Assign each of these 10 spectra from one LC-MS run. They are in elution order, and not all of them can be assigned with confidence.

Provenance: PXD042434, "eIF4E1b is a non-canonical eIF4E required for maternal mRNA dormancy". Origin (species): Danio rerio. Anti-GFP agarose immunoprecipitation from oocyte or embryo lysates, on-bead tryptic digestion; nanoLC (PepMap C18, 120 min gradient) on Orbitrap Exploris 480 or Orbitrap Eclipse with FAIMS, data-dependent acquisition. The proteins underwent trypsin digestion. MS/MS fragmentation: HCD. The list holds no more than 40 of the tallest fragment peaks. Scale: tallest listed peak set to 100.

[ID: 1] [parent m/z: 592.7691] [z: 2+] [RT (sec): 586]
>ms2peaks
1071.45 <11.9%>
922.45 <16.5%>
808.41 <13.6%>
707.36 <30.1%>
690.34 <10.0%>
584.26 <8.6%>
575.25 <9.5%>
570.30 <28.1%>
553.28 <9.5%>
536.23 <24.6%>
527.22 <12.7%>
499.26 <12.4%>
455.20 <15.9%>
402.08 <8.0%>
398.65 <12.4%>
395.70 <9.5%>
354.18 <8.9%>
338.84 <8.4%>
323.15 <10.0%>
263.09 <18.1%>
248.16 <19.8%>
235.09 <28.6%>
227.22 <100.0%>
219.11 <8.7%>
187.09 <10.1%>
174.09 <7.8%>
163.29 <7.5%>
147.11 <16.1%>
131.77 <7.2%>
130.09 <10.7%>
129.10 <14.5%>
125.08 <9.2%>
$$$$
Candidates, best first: {"LC[+45.9877]NTHANHTK": "90%"}
Source protein: Myosin-11a isoform X1 (myh11a, A0A8M9QFE6)
Taxon: Danio rerio
Interpreted peaks:
707.36 → y6
235.09 → a2
570.30 → y5
536.23 → y9++
248.16 → y2
263.09 → b2
922.45 → y8
147.11 → y1
129.10 → y1-H2O
808.41 → y7
527.22 → y9-H2O++
499.26 → y4
1071.45 → y9
130.09 → y1-NH3
690.34 → y6-NH3
323.15 → int(HAN)
553.28 → y5-NH3
395.70 → y7-H2O++
354.18 → y6++

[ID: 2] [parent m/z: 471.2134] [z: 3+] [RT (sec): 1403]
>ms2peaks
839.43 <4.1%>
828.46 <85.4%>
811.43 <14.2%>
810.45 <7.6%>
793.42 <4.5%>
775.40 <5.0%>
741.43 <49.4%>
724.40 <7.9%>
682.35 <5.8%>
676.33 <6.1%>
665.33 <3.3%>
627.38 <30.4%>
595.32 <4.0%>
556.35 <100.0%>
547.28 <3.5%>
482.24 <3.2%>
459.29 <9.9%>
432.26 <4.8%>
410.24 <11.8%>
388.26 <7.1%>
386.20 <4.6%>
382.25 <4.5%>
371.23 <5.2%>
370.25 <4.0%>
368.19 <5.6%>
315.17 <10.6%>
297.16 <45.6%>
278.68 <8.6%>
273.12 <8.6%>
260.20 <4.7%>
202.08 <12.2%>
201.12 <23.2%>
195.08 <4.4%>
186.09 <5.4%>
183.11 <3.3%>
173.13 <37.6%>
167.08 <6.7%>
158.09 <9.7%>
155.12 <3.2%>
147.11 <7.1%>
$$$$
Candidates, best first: {"EMM[Oxidation]TQVEDERK": "80%", "EM[Oxidation]MTQVEDERK": "10%"}
Too few site-determining ions to place the modification firmly.
Source protein: Myosin-11a isoform X1 (myh11a, A0A8M9QFE6)
Taxon: Danio rerio
Interpreted peaks under the best match:
147.11 → y1
676.33 → y5
775.40 → y6
432.26 → y3
547.28 → y4
Apparently also in the isolation window: ISNAPAQIK (2+, m/z 471.28): b2 201.12, y2 260.20, b3 315.17, b4 386.20, y3 388.26, y4 459.29, y5 556.35, y6 627.38, b7 682.35, y7 741.43, y8 828.46

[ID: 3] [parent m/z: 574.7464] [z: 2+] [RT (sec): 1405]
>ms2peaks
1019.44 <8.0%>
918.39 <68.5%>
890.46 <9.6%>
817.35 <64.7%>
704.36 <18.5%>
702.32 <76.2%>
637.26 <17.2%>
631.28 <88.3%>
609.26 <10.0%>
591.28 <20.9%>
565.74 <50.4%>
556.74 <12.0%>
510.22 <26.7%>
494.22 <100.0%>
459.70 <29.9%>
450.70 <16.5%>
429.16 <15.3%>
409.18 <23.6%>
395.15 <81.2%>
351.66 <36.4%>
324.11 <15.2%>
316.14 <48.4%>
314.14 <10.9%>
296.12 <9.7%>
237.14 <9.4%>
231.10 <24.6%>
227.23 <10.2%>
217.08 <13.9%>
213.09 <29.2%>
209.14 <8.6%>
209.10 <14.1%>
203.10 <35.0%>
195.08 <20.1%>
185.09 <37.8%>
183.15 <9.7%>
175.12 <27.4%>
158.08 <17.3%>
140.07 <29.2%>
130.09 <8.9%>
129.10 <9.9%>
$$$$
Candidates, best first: {"ETTDAHVAC[+45.9877]R": "90%"}
Source protein: Vitellogenin 2 (vtg2, Q1MTC4)
Taxon: Danio rerio
Interpreted peaks:
494.22 → y4
631.28 → y5
395.15 → y3
702.32 → y6
918.39 → y8
817.35 → y7
565.74 → p-H2O++
316.14 → y5++
351.66 → y6++
203.10 → a2
459.70 → y8++
213.09 → b2-H2O
175.12 → y1
510.22 → y9++
231.10 → b2
409.18 → y7++
637.26 → b6-H2O
450.70 → y8-H2O++
429.16 → b4-H2O
324.11 → y2
209.10 → int(AH)
217.08 → int(TD)
314.14 → b3-H2O
237.14 → int(HV)
209.14 → int(HV-CO)
1019.44 → y9

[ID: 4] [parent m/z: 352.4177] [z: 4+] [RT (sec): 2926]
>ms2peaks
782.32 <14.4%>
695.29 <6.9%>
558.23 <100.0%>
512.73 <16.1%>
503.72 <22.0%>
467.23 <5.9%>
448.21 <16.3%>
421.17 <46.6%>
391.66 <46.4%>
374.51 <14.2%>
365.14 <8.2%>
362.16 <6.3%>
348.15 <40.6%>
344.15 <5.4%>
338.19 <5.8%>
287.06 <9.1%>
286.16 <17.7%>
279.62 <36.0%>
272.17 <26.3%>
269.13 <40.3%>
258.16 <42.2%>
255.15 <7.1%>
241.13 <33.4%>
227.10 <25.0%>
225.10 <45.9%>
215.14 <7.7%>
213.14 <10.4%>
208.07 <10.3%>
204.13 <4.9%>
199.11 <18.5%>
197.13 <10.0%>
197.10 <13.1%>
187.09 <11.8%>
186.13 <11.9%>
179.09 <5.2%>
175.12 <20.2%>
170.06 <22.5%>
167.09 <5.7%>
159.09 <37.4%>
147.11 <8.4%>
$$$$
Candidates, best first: {"WVPEISHHC[+45.9877]PR": "90%"}
Source protein: Cell division control protein 42 homolog (cdc42l, Q7ZUQ1)
Taxon: Danio rerio
Interpreted peaks:
558.23 → y4
421.17 → y3
391.66 → y6++
225.10 → int(SH)
258.16 → a2
348.15 → y5++
159.09 → Imm-W
279.62 → y4++
272.17 → y2
227.10 → int(PE)
503.72 → y8-H2O++
175.12 → y1
199.11 → int(PE-CO)
286.16 → b2
448.21 → y7++
512.73 → y8++
782.32 → y6
374.51 → y9+++
197.10 → int(SH-CO)
197.13 → int(VP)
287.06 → int(HC[+45.9877])
255.15 → y2-NH3
695.29 → y5
362.16 → int(SHH)
467.23 → int(EISH)
338.19 → int(ISH)
344.15 → int(SHH-H2O)

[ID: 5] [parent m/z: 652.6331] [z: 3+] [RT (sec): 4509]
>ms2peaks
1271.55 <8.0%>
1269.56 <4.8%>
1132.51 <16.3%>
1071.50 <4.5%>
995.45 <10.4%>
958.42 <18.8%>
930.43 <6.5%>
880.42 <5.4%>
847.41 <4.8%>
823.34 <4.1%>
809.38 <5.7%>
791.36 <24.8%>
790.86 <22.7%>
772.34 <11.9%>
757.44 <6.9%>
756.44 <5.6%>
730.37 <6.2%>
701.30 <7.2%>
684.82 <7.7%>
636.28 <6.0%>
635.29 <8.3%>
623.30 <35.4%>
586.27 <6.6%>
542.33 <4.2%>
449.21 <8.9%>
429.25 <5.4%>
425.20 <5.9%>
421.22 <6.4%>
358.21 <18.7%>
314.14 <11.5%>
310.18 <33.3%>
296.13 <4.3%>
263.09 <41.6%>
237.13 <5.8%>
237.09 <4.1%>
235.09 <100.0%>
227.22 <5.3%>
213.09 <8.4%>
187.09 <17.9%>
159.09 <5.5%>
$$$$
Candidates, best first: {"C[+45.9877]IIPDVHHDAWPTDYK": "90%"}
Source protein: palmitoyl-CoA hydrolase (ppt2a.1, F1RD68)
Taxon: Danio rerio
Interpreted peaks:
235.09 → a2
263.09 → b2
623.30 → y5
310.18 → y2
791.36 → y13++ M+1
790.86 → y13++
1132.51 → y9
314.14 → int(PTD)
995.45 → y8
449.21 → int(PDVH)
213.09 → int(PD)
635.29 → y10++
684.82 → y11++
701.30 → int(PDVHHD)
586.27 → int(PDVHH)
425.20 → y3
237.13 → int(VH)
809.38 → y6
159.09 → Imm-W
880.42 → y7
1269.56 → y10
847.41 → y14++
296.13 → int(PTD-H2O)

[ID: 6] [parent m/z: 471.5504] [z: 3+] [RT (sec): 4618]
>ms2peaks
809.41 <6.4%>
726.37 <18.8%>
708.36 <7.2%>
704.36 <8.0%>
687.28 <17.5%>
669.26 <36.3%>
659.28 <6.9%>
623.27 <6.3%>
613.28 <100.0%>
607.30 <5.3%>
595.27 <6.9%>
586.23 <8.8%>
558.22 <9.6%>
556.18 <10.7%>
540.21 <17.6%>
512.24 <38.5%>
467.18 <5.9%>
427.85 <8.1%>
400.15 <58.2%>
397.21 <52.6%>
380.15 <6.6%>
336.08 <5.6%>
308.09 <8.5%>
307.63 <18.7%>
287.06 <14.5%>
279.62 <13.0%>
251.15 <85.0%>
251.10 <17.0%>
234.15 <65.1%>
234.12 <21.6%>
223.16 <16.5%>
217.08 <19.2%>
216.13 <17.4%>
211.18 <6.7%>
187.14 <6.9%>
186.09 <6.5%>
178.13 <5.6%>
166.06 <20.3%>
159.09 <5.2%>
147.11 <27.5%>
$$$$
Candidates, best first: {"LHC[+45.9877]WTLTDYSK": "90%"}
Source protein: glycogenin glucosyltransferase (gyg1a, Q803Q1)
Taxon: Danio rerio
Interpreted peaks:
613.28 → y5
251.15 → b2
234.15 → y2
400.15 → b3
397.21 → y3
512.24 → y4
669.26 → b5-H2O
147.11 → y1
217.08 → int(TD)
726.37 → y6
687.28 → b5
216.13 → y2-H2O
251.10 → int(YS)
223.16 → a2
287.06 → int(HC[+45.9877])
586.23 → b4
308.09 → int(C[+45.9877]W-CO)
708.36 → y6-H2O
595.27 → y5-H2O
659.28 → a5
380.15 → int(TDY)
809.41 → y7-H2O
467.18 → int(TDYS)
336.08 → int(C[+45.9877]W)
159.09 → Imm-W

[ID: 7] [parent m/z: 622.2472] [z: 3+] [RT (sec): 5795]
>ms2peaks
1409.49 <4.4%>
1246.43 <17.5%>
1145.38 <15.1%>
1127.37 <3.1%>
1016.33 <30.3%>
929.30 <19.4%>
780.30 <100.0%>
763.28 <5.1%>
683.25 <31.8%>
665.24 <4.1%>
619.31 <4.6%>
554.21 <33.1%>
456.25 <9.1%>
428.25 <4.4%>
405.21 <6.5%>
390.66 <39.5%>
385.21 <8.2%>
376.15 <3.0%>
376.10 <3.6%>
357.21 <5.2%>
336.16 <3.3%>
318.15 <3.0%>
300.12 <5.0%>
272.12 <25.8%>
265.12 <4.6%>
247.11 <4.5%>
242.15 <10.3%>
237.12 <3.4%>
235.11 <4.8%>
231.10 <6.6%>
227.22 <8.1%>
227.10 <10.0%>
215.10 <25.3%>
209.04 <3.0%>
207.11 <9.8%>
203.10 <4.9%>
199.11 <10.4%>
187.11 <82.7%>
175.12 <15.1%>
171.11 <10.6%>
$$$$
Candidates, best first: {"DVGLAYTESC[+45.9877]PEC[+45.9877]TER": "90%"}
Source protein: Vitellogenin 7 precursor (vtg7, A3KMS4)
Taxon: Danio rerio
Interpreted peaks:
780.30 → y6
187.11 → a2
390.66 → y6++
554.21 → y4
683.25 → y5
1016.33 → y8
272.12 → b3
215.10 → b2
929.30 → y7
1246.43 → y10
175.12 → y1
1145.38 → y9
171.11 → int(GL)
199.11 → int(PE-CO)
242.15 → int(GLA)
227.10 → int(PE)
207.11 → int(AY-CO)
456.25 → b5
385.21 → b4
231.10 → int(TE)
405.21 → y3
357.21 → a4
763.28 → y6-NH3
203.10 → int(TE-CO)
235.11 → int(AY)
619.31 → b6
265.12 → int(YT)
247.11 → int(YT-H2O)
428.25 → a5
1409.49 → y11
665.24 → y5-H2O
376.10 → int(C[+45.9877]PE)
237.12 → int(YT-CO)
336.16 → int(AYT)
1127.37 → y9-H2O

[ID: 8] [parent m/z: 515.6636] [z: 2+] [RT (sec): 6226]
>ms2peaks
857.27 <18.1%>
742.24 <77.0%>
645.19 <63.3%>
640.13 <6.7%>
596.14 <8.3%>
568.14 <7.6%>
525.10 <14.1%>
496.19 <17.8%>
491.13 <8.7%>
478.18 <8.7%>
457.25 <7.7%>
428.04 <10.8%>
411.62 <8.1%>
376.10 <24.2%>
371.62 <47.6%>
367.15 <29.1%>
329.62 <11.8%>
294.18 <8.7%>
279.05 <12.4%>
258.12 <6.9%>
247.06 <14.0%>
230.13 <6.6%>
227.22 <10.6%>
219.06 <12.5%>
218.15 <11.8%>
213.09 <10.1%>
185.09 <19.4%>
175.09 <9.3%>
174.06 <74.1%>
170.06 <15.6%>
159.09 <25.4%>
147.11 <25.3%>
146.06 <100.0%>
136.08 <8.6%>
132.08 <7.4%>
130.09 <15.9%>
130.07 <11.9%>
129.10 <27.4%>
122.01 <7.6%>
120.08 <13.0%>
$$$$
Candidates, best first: {"[+42.0106]-MDPC[+45.9877]EC[+45.9877]AK": "90%"}
Interpreted peaks:
146.06 → a1
742.24 → y6
174.06 → b1
645.19 → y5
371.62 → y6++
367.15 → y3
129.10 → y1-H2O
147.11 → y1
376.10 → int(PC[+45.9877]E)
185.09 → int(DP-CO)
857.27 → y7
496.19 → y4
130.09 → y1-NH3
525.10 → int(PC[+45.9877]EC[+45.9877])
247.06 → int(PC[+45.9877])
219.06 → int(PC[+45.9877]-CO)
279.05 → int(C[+45.9877]E)
218.15 → y2
428.04 → int(C[+45.9877]EC[+45.9877])
213.09 → int(DP)
478.18 → y4-H2O
491.13 → int(DPC[+45.9877]E)
596.14 → int(PC[+45.9877]EC[+45.9877]A)

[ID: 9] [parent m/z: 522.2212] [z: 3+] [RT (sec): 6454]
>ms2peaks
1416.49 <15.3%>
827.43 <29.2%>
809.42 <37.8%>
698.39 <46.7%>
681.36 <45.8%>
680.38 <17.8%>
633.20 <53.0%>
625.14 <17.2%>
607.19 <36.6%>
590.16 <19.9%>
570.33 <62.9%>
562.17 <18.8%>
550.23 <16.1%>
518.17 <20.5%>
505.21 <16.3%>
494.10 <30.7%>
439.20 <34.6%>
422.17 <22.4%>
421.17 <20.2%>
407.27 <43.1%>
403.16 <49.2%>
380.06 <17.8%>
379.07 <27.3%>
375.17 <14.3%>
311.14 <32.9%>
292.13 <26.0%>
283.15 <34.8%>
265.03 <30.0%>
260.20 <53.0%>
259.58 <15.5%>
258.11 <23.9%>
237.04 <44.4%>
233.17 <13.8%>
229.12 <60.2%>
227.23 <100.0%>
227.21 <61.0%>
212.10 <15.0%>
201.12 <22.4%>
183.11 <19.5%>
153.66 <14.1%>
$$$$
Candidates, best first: {"IDC[+45.9877]DNMEQYFIK": "90%"}
Source protein: ATP-dependent RNA helicase (ddx1, F1R2L8)
Taxon: Danio rerio
Interpreted peaks:
570.33 → y4
229.12 → b2
260.20 → y2
403.16 → int(EQY-H2O)
698.39 → y5
681.36 → y5-NH3
407.27 → y3
809.42 → y6-H2O
607.19 → b5
439.20 → int(QYF)
494.10 → int(DC[+45.9877]DN)
827.43 → y6
379.07 → int(C[+45.9877]DN)
201.12 → a2
421.17 → int(EQY)
590.16 → b5-NH3
380.06 → int(DC[+45.9877]D)

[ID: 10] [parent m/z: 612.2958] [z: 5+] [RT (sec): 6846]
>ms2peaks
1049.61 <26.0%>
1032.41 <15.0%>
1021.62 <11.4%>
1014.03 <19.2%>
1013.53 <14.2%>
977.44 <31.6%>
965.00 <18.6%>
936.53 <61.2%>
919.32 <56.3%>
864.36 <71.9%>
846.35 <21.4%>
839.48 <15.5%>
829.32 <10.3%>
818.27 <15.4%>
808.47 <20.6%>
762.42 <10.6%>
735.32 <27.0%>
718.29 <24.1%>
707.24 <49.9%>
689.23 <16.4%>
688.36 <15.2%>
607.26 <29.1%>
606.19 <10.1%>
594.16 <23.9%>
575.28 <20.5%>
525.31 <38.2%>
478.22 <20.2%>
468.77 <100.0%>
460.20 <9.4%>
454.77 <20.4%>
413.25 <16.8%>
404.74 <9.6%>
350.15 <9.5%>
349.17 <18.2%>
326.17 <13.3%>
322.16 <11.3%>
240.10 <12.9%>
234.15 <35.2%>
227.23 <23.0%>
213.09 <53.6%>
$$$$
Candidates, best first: {"TPPC[+45.9877]C[+45.9877]LPDIPGVTRPSLQIIEQEEDSK": "90%"}
Source protein: Eukaryotic translation initiation factor 4E-binding protein 3 (eif4ebp3, Q5U3D2)
Taxon: Danio rerio
Interpreted peaks:
864.36 → y7
919.32 → b8
213.09 → int(PD)
707.24 → b6
234.15 → y2
977.44 → y8
607.26 → y5
735.32 → y6
718.29 → y6-NH3
594.16 → b5
846.35 → y7-H2O
478.22 → y4
1014.03 → y18++ M+1
965.00 → y17++
349.17 → y3
689.23 → b6-H2O
1032.41 → b9
1013.53 → y18++
326.17 → int(LPD)
606.19 → int(PPC[+45.9877]C[+45.9877]L)
460.20 → y4-H2O